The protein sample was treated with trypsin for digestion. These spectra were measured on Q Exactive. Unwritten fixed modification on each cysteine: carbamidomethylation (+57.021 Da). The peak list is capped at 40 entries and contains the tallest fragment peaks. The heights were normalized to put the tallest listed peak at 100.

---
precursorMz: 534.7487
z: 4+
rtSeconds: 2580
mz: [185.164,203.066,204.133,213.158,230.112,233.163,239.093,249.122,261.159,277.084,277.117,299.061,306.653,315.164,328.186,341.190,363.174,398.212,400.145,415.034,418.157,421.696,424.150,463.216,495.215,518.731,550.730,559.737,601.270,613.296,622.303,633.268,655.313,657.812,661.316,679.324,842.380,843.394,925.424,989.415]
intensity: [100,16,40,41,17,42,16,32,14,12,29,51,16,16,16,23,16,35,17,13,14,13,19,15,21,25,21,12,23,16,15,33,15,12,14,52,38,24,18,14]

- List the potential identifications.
  LVDSNTQIFEM(ox)YGSHGHGK - secure

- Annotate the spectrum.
  185.164,a2
203.066,DS internal
204.133,y2
213.158,b2
230.112,TQ internal
233.163,IF-CO internal
249.122,FE-CO internal
261.159,IF internal
277.084,EM(ox) internal
277.117,FE internal
328.186,b3
341.190,y3
398.212,y4
418.157,DSNT internal
421.696,y8++
424.150,FEM(ox) internal
463.216,y9-CH4SO++
495.215,y9++
550.730,y10-H2O++
559.737,y10++
601.270,y11-CH4SO++
622.303,y6
633.268,y11++
661.316,y7-H2O
679.324,y7
842.380,y8
925.424,y9-CH4SO
989.415,y9